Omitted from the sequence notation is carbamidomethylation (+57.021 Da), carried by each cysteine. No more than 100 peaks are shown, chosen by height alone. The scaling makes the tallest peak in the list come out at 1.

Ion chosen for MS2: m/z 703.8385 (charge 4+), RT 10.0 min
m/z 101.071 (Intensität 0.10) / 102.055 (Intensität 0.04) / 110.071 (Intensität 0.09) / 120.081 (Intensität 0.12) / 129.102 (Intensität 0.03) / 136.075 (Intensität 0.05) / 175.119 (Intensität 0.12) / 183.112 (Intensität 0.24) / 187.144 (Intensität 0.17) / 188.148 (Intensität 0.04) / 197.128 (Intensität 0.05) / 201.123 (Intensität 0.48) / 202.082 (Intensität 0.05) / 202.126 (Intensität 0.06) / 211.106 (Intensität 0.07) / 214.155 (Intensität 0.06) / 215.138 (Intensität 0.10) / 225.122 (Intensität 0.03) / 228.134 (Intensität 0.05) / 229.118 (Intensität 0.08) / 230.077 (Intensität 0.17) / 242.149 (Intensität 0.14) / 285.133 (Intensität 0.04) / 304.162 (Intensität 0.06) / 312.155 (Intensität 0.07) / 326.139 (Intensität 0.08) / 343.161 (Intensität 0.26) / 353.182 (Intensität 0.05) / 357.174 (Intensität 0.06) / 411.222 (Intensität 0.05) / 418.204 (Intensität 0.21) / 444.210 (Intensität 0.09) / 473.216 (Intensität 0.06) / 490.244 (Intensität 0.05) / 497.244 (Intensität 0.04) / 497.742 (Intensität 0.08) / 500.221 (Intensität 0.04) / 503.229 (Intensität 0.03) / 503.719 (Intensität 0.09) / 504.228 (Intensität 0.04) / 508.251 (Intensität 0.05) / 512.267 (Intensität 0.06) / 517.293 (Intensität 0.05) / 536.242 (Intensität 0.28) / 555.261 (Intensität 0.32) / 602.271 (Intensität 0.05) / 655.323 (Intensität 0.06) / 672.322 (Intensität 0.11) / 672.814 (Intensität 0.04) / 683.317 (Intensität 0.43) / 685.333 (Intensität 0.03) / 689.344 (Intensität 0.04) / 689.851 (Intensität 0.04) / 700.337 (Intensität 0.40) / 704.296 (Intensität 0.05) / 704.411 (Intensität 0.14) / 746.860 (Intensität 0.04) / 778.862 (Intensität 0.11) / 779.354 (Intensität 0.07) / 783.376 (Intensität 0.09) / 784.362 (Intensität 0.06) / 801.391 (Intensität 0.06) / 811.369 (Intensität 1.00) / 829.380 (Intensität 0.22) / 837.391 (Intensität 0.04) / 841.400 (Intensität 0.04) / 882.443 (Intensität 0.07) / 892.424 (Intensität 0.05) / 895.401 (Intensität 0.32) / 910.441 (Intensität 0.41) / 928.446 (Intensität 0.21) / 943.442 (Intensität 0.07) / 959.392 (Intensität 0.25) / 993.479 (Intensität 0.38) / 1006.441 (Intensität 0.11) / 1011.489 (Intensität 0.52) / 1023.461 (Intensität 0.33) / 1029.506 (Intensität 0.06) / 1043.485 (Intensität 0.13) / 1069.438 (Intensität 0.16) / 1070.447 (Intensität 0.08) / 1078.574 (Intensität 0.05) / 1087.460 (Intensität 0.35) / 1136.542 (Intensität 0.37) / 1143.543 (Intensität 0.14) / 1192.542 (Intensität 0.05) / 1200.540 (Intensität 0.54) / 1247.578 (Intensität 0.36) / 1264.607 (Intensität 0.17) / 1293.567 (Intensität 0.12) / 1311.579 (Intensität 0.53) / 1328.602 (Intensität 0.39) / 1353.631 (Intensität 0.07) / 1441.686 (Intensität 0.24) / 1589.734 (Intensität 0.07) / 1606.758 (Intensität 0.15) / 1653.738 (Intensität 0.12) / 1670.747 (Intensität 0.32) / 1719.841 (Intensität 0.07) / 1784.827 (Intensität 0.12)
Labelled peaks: 175.119 y1 +R, 304.162 y2 +E, 418.204 y3 +N, 555.261 y4 +H, 683.317 y5 +Q, 959.392 y7 +M(+15.99)E, 1087.460 y8 +Q, 1200.540 y9 +L, 1328.602 y10 +Q, 1441.686 y11 +I, 778.862 y12++ +D, 1670.747 y13 +N, 892.424 y14++ +L, 229.118 b2 +EV, 829.380 b7, 928.446 b8 +V, 1029.506 b9 +T, 895.401 y7-CH4SO, 1023.461 y8-CH4SO, 1069.438 y8-H2O, 1136.542 y9-CH4SO, 1264.607 y10-CH4SO, 1311.579 y10-NH3, 746.860 y12-CH4SO++, 1606.758 y13-CH4SO, 1653.738 y13-NH3, 1719.841 y14-CH4SO, 211.106 b2-H2O, 312.155 b3-H2O, 536.242 b5-H2O, 811.369 b7-H2O, 910.441 b8-H2O, 1011.489 b9-H2O, 1353.631 b12-H2O, 102.055 a1, 201.123 a2, 801.391 a7, 187.144 internal-TL-CO, 197.128 internal-TL-H2O, 202.082 internal-ND-CO, 214.155 internal-IQ-CO, 215.138 internal-TL, 228.134 internal-QV, 230.077 internal-ND, 242.149 internal-IQ, 285.133 internal-HF, 343.161 internal-LND, 357.174 internal-DIQ, 444.210 internal-TLND, 473.216 internal-TSHF, 500.221 internal-SHFQ, 101.071 imm Q, 110.071 imm H, 120.081 imm F, 188.148 internal-TL-CO 13C, 202.126 a2 13C, 1070.447 y8-H2O 13C
Top candidate: EVTSHFQVTLNDIQLQM(+15.99)EQHNER (prob. 0.99)
Mods: oxidation on M17
Molecular formula: C118H186N36O42S
Monoisotopic mass: 2811.3246 Da
Mass error: +0.1 ppm
Intensity explained: 74%
Bonds covered: 16 of 22

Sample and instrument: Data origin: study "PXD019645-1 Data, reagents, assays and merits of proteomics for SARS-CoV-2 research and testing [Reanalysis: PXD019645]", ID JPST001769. Cleavage enzyme: trypsin. Tandem mass spectra were obtained on Orbitrap Fusion Lumos.